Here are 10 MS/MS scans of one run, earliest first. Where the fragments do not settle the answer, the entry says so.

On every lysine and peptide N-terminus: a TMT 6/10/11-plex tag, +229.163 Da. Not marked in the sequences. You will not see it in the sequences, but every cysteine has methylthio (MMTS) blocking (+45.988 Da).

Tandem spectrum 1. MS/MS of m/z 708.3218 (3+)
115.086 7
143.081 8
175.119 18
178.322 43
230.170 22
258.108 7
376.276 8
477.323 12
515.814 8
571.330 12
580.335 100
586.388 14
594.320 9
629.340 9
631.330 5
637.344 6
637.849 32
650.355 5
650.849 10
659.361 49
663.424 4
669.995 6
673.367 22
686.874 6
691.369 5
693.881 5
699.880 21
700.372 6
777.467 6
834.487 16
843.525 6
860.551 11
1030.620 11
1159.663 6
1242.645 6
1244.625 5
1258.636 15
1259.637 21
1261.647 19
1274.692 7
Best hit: ASS[+79.9663]HS[+79.9663]SQSQGGGSVTK
Posterior probability: 15%
Next best: ASSHS[+79.9663]S[+79.9663]QSQGGGSVTK, probability 15%; AS[+79.9663]SHS[+79.9663]SQSQGGGSVTK, probability 15%; ASSHS[+79.9663]SQS[+79.9663]QGGGSVTK, probability 10%; another sequence or form, probability 45%
Interpreted peaks for the first candidate:
* 230.170 = whole tag
* 834.487 = y7
* 477.323 = y2
* 594.320 = b4-H3PO4
* 376.276 = y1
* 777.467 = y6
* 663.424 = y4

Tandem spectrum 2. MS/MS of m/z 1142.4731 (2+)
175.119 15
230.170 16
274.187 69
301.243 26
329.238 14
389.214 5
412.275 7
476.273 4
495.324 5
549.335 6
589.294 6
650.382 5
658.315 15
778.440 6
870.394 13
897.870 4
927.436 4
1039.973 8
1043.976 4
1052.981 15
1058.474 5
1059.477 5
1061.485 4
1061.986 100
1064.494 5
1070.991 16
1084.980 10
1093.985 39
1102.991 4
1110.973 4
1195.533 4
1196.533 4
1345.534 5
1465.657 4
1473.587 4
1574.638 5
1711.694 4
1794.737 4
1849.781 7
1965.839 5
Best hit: VM[+15.9949]HTQCHSTPDS[+79.9663]AEDVR
Posterior probability: 99%
Share of listed intensity explained: 48%
Residues the ladder does not order: H3-S12, A13-E14
Interpreted peaks:
* 274.187 = y2
* 301.243 = a1
* 230.170 = whole tag
* 175.119 = y1
* 658.315 = y6-H3PO4
* 329.238 = b1
* 870.394 = y8-H3PO4
* 412.275 = b2-CH4SO
* 549.335 = b3-CH4SO
* 589.294 = y5
* 778.440 = b5-CH4SO
* 1059.477 = y10-H3PO4 isotope
* 389.214 = y3
* 1058.474 = y10-H3PO4
* 1064.494 = b7-CH4SO
* 650.382 = b4-CH4SO
* 476.273 = b2
* 927.436 = b6-CH4SO
* 1196.533 = y11-H3PO4 isotope
* 1195.533 = y11-H3PO4

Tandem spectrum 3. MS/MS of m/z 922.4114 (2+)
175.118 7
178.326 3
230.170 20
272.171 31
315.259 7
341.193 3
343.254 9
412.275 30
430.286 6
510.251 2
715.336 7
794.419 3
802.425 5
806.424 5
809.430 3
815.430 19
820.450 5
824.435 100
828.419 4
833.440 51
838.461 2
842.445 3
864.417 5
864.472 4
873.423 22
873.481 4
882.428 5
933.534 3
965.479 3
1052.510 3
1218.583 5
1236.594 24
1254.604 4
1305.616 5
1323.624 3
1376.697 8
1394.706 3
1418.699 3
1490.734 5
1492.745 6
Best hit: LS[+79.9663]PSSHIGTSES[+79.9663]PR
Posterior probability: 95%
Share of listed intensity explained: 41%
Residues the ladder does not order: P3-S12
Interpreted peaks:
* 272.171 = y2
* 412.275 = b2-H3PO4
* 1236.594 = y12-H3PO4
* 873.423 = p-H3PO4++
* 230.170 = whole tag
* 343.254 = b1
* 175.118 = y1
* 715.336 = y7-H3PO4
* 315.259 = a1
* 820.450 = b6-H3PO4
* 828.419 = y8-H3PO4
* 1052.510 = y10-H3PO4
* 341.193 = y3-H3PO4
* 965.479 = y9-H3PO4
* 933.534 = b7-H3PO4
* 510.251 = b2

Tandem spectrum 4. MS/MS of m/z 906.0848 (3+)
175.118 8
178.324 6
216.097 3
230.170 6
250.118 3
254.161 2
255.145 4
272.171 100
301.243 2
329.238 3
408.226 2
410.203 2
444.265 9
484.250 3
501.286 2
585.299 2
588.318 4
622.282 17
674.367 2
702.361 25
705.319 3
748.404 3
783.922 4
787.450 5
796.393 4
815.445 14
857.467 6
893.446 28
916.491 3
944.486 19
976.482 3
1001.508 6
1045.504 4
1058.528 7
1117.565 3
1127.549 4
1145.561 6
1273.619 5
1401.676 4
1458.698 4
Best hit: VDGSNLEGGSQQGPST[+79.9663]PPNTPDPR
Posterior probability: 85%
Next best: VDGSNLEGGSQQGPS[+79.9663]TPPNTPDPR, probability 10%
Share of listed intensity explained: 91%
Residues the ladder does not order: P14-T16, P18-N19, P21-D22
Interpreted peaks for the first candidate:
* 272.171 = y2
* 893.446 = y8
* 702.361 = b5
* 944.486 = b7
* 622.282 = internal PPNTPD
* 815.445 = b6
* 444.265 = b2
* 175.118 = y1
* 1058.528 = b9
* 1001.508 = b8
* 230.170 = whole tag
* 1145.561 = b10
* 1273.619 = b11
* 787.450 = a6
* 796.393 = y7
* 588.318 = b4
* 1401.676 = b12
* 255.145 = y2-NH3
* 1127.549 = b10-H2O
* 1458.698 = b13
* 976.482 = y9-H3PO4
* 329.238 = b1
* 1117.565 = a10
* 484.250 = y4
* 216.097 = internal SQ
* 916.491 = a7
* 585.299 = y5
* 501.286 = b3
* 674.367 = a5
* 410.203 = internal PPNT
* 254.161 = y2-H2O
* 301.243 = a1

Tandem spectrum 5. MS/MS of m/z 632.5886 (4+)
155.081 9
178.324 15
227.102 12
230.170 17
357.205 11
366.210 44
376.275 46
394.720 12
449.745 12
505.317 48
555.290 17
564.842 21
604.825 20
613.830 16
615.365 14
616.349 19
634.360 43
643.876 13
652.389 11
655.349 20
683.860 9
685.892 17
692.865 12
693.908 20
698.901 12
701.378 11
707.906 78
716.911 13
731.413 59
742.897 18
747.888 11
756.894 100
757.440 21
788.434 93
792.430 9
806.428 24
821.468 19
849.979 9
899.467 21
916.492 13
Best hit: NT[+79.9663]SKGTVTGQVQGPEEK
Posterior probability: 35%
Next best: NTS[+79.9663]KGTVTGQVQGPEEK, probability 30%; NTSKGT[+79.9663]VTGQVQGPEEK, probability 30%
Interpreted peaks for the first candidate:
* 756.894 = b10++
* 788.434 = y5
* 707.906 = b10-H3PO4++
* 731.413 = y4
* 505.317 = y2
* 376.275 = y1
* 366.210 = y4++
* 634.360 = y3
* 806.428 = b11++
* 757.440 = b11-H3PO4++
* 564.842 = b7-H3PO4++
* 899.467 = y6-NH3
* 604.825 = b7-H2O++
* 655.349 = b8-H2O++
* 616.349 = y3-H2O
* 821.468 = b12-H3PO4++
* 742.897 = y12-NH3++
* 230.170 = whole tag
* 555.290 = b6-H2O++
* 613.830 = b7++
* 615.365 = b8-H3PO4++
* 916.492 = y6
* 643.876 = b9-H3PO4++
* 227.102 = internal PE
* 394.720 = y5++
* 692.865 = b9++
* 449.745 = y6-H2O++
* 747.888 = b10-H2O++
* 357.205 = y4-H2O++
* 155.081 = internal GP
* 683.860 = b9-H2O++
* 849.979 = b13-H3PO4++

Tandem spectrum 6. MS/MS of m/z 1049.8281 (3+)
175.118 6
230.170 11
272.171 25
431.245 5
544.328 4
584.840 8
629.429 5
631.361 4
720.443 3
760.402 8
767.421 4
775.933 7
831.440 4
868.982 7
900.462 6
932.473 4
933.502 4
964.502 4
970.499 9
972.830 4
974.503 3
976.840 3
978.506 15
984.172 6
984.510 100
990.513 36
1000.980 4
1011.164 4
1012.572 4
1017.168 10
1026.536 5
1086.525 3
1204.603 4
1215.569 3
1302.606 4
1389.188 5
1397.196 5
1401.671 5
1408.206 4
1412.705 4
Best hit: GGSISEAS[+79.9663]GEESVPLGDRGS[+79.9663]QEKPR
Posterior probability: 99%
Share of listed intensity explained: 37%
Residues the ladder does not order: G1-S3, S8-E22
Interpreted peaks:
* 272.171 = y2
* 230.170 = whole tag
* 1017.168 = p-H3PO4+++
* 760.402 = b6
* 584.840 = y8-H3PO4++
* 775.933 = y12-H3PO4++
* 868.982 = y14-H3PO4++
* 175.118 = y1
* 900.462 = b8-H3PO4
* 1026.536 = y17-H3PO4++
* 629.429 = y3
* 431.245 = b3
* 1401.671 = b13-H3PO4
* 631.361 = b5
* 544.328 = b4
* 933.502 = y15-H3PO4++
* 1012.572 = y7-H3PO4
* 831.440 = b7
* 1086.525 = b10-H3PO4
* 1215.569 = b11-H3PO4

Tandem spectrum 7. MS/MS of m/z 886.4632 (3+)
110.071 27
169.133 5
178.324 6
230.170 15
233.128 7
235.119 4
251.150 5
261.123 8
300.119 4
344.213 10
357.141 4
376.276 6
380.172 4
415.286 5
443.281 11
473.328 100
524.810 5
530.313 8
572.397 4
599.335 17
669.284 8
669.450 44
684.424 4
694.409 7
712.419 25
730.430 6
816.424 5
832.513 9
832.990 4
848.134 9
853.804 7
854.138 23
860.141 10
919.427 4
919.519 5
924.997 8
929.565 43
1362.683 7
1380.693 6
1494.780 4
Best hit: NVSSLPGAS[+79.9663]GPSDLHPYPVPK
Posterior probability: 50%
Next best: NVSSLPGASGPS[+79.9663]DLHPYPVPK, probability 30%; NVSS[+79.9663]LPGASGPSDLHPYPVPK, probability 20%
Interpreted peaks for the first candidate:
* 473.328 = y2
* 669.450 = y4
* 929.565 = y6
* 110.071 = imm. H
* 712.419 = b5-H2O
* 599.335 = b4-H2O
* 230.170 = whole tag
* 443.281 = b2
* 344.213 = b1
* 832.513 = y5
* 261.123 = internal PY
* 530.313 = b3
* 233.128 = internal PY-CO
* 853.804 = p-H3PO4+++
* 730.430 = b5
* 376.276 = y1
* 1380.693 = b13-H3PO4
* 251.150 = internal LH
* 415.286 = a2
* 300.119 = internal PSD
* 235.119 = internal HP
* 572.397 = y3
* 357.141 = internal GPSD

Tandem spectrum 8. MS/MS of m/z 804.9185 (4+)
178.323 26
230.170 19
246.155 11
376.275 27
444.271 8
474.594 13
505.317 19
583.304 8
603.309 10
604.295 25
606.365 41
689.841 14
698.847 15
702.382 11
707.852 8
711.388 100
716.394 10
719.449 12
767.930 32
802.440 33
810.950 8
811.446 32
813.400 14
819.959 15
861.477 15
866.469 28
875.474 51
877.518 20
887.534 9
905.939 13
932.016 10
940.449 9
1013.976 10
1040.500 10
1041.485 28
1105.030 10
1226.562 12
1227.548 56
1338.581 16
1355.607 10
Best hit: SSKGS[+79.9663]PTGSSPNNASELSLASLTEK
Posterior probability: 65%
Next best: SS[+79.9663]KGSPTGSSPNNASELSLASLTEK, probability 10%; S[+79.9663]SKGSPTGSSPNNASELSLASLTEK, probability 10%; another sequence or form, probability 15%
Interpreted peaks for the first candidate:
* 606.365 = y3
* 376.275 = y1
* 877.518 = y6
* 505.317 = y2
* 230.170 = whole tag
* 698.847 = b10-H2O++
* 813.400 = b12++
* 905.939 = b14++
* 719.449 = y4
* 1105.030 = b18-H2O++
* 1013.976 = b16++
* 887.534 = b5-H3PO4
* 940.449 = b15-H2O++
* 444.271 = b5-H3PO4++
* 707.852 = b10++
* 583.304 = b7-H2O++

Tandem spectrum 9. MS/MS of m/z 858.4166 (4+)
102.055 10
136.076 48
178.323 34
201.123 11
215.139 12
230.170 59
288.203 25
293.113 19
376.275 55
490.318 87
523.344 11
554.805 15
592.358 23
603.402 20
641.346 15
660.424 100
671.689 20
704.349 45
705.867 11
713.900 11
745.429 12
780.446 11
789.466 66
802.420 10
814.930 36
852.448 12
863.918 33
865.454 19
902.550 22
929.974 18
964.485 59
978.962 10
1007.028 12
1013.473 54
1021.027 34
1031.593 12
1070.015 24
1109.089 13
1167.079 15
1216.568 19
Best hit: EGKLS[+79.9663]LDEGGSDTES[+79.9663]LYEIEGLNK
Posterior probability: 90%
Next best: EGKLS[+79.9663]LDEGGSDTESLY[+79.9663]EIEGLNK, probability 5%
Share of listed intensity explained: 67%
Residues the ladder does not order: E1-D7, G9-D12, T13-E14, S15-Y17
Interpreted peaks for the first candidate:
* 660.424 = y4
* 490.318 = y2
* 789.466 = y5
* 230.170 = whole tag
* 376.275 = y1
* 1013.473 = b15-H3PO4++
* 136.076 = imm. Y
* 814.930 = b12-H3PO4++
* 863.918 = b12++
* 1070.015 = b16-H3PO4++
* 592.358 = b7-H3PO4++
* 902.550 = y6
* 603.402 = y3
* 865.454 = b13-H3PO4++
* 293.113 = internal YE
* 929.974 = b14-H3PO4++
* 641.346 = b7++
* 1031.593 = y7
* 705.867 = b8++
* 713.900 = b10-H3PO4++
* 978.962 = b14++
* 102.055 = imm. E

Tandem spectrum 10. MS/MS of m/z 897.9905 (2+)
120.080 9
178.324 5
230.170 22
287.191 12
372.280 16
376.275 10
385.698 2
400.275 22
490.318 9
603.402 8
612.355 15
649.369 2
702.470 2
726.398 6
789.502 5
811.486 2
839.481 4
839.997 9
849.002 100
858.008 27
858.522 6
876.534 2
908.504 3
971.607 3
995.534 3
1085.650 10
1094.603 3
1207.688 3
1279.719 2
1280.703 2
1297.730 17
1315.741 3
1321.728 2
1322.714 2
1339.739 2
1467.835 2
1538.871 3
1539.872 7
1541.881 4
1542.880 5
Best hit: GLPDNIS[+79.9663]SVLNK
Posterior probability: 98%
Share of listed intensity explained: 77%
Residues the ladder does not order: P3-D4
Interpreted peaks:
* 849.002 = p-H3PO4++
* 400.275 = b2
* 230.170 = whole tag
* 1297.730 = y10-H3PO4
* 372.280 = a2
* 612.355 = b4
* 287.191 = b1
* 376.275 = y1
* 1085.650 = y8-H3PO4
* 490.318 = y2
* 603.402 = y3
* 726.398 = b5
* 858.522 = y6-H3PO4
* 789.502 = y5
* 839.481 = b6
* 971.607 = y7-H3PO4
* 1094.603 = b9-H3PO4
* 908.504 = b7-H3PO4
* 995.534 = b8-H3PO4
* 1207.688 = b10-H3PO4
* 811.486 = a6
* 702.470 = y4
* 1321.728 = b11-H3PO4
* 649.369 = y10-H3PO4++

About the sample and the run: The sample is from Mus musculus. Tissue proteins extracted, trypsin digested, TMT 10-plex labeled and pooled; acetyl-lysine immunoaffinity enrichment, then TiO2 phosphopeptide enrichment of flow-through; 2D nanoLC-MS/MS on Dionex UltiMate 3000 with Orbitrap Fusion Lumos, MS2 quantification. Sample conditions: strain: C57BL/6J; material: quadriceps muscle; extract: TiO2 phosphopeptide enrichment (acetyl-lysine flow-through); sex: female; mixed groups: young, aged, aged + Corylin, pooled reference. The peptides come from proteins digested with trypsin. The experiment used Orbitrap Fusion Lumos as its mass spectrometer.